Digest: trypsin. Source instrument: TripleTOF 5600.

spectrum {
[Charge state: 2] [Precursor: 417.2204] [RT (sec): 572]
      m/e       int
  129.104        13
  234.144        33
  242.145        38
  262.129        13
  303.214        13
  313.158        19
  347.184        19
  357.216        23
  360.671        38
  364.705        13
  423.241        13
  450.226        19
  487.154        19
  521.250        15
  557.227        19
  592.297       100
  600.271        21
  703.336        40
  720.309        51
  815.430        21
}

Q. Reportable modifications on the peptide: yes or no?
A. No, none to report.

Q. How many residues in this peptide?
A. Residue count: 8.

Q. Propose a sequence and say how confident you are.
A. {"IQAATDSK": "98%"}

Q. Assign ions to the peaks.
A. 234.144 is y2, 450.226 is y4, 521.250 is y5, 592.297 is y6, 242.145 is b2, 129.104 is y1-H2O, 703.336 is y7-NH3

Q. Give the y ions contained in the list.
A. y2, y4, y5 and y6.